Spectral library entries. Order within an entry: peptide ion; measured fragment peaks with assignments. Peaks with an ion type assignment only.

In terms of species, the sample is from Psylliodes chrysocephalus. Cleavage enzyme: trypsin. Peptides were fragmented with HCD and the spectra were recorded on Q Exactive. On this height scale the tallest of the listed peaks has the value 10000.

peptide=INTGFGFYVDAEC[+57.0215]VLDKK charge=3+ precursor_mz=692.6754
{147.113, 4234} (y1+);
{200.139, 2571} (a2+);
{211.107, 3951} (b2-NH3+);
{216.098, 3840} (internal NT);
{228.134, 9149} (b2+);
{275.208, 5403} (y2+);
{503.318, 2740} (y4+);
{670.330, 2327} (y11++);
{762.418, 2877} (y6+);
{772.376, 5244} (y13++);
{874.423, 3111} (y15++);
{924.948, 2479} (y16++);
{925.447, 4592} (y16++ isotope);
{962.497, 4005} (y8+);
{973.458, 2338} (y17-NH3++);
{1077.523, 10000} (y9+);
{1176.593, 5723} (y10+);
{1339.657, 5136} (y11+)
Certainty: 99%

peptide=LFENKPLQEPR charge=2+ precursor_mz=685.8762
{120.081, 979} (immonium F);
{175.119, 2228} (y1+);
{233.165, 2943} (a2+);
{243.145, 1241} (b2-H2O+);
{261.160, 2536} (b2+);
{272.171, 4267} (y2+);
{277.119, 648} (internal FE);
{337.150, 1061} (internal QEP-H2O);
{355.160, 375} (internal QEP);
{372.188, 412} (b3-H2O+);
{390.200, 603} (b3+);
{401.213, 467} (y3+);
{491.276, 848} (y8++);
{504.243, 412} (b4+);
{546.793, 886} (y9-H2O++);
{555.796, 1320} (y9++);
{615.315, 589} (b5-NH3+);
{629.333, 1732} (y10++);
{677.362, 932} (p-NH3++);
{739.409, 10000} (y6+);
{867.505, 984} (y7+);
{981.546, 1280} (y8+);
{1093.562, 399} (y9-NH3+);
{1099.575, 408} (b9+);
{1110.591, 1374} (y9+)
Certainty: 99%

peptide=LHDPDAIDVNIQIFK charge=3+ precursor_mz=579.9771
{120.081, 1252} (immonium F);
{129.103, 1514} (y1-H2O+);
{130.086, 1237} (y1-NH3+);
{147.113, 1757} (y1+);
{229.118, 1295} (internal ID);
{242.150, 1056} (internal IQ);
{251.150, 2600} (b2+);
{253.093, 1223} (internal HD);
{294.180, 2430} (y2+);
{329.146, 1107} (internal DVN);
{356.193, 2015} (internal NIQ);
{366.177, 4045} (b3+);
{399.150, 1076} (internal DPDA);
{407.265, 1530} (y3+);
{512.238, 1132} (internal PDAID);
{518.300, 916} (y4-NH3+);
{535.323, 1891} (y4+);
{578.252, 1477} (b5+);
{621.294, 980} (a6+);
{648.409, 1780} (y5+);
{649.295, 10000} (b6+);
{861.520, 1556} (y7+);
{877.401, 3972} (b8+);
{976.545, 3269} (y8+)
Certainty: 99%

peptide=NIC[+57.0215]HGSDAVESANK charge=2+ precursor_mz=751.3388
{110.072, 1184} (immonium H);
{129.102, 7412} (y1-H2O+);
{133.043, 3252} (immonium C(cam));
{147.113, 1448} (y1+);
{200.139, 10000} (a2+);
{228.134, 4348} (b2+);
{244.129, 1765} (y2-NH3+);
{261.155, 5901} (y2+);
{298.096, 859} (internal C[+57.0215]H);
{332.193, 1242} (y3+);
{388.164, 4317} (b3+);
{419.225, 6204} (y4+);
{497.228, 892} (a4+);
{525.222, 1587} (b4+);
{542.225, 829} (b10++);
{548.266, 1668} (y5+);
{557.756, 4959} (y11++);
{582.240, 870} (b5+);
{637.775, 6608} (y12++);
{694.312, 1600} (y13++);
{718.365, 1319} (y7+);
{742.323, 1046} (p-H2O++);
{742.824, 5835} (p-NH3++);
{855.345, 1548} (b8+);
{954.397, 3232} (b9+);
{977.448, 7743} (y10+);
{1083.449, 3266} (b10+);
{1114.509, 6380} (y11+);
{1223.509, 840} (b12-H2O+);
{1274.538, 1435} (y12+)
Certainty: 99%

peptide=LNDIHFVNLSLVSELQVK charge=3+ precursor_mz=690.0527
{147.113, 1661} (y1+);
{173.128, 2507} (internal LS-CO);
{183.113, 1276} (internal LS-H2O);
{200.139, 1538} (a2+);
{201.123, 2583} (internal LS);
{228.134, 1586} (b2+);
{242.149, 2220} (internal LQ);
{487.325, 1771} (y4+);
{568.298, 2078} (b10-H2O++);
{577.306, 1174} (b10++);
{616.366, 1587} (y5+);
{703.398, 10000} (y6+);
{740.371, 1147} (b6+);
{802.467, 6782} (y7+);
{839.443, 2010} (b7+);
{915.548, 2360} (y8+);
{953.482, 3284} (b8+);
{1002.585, 1774} (y9+);
{1135.590, 2998} (b10-H2O+);
{1153.603, 1245} (b10+)
Certainty: 99%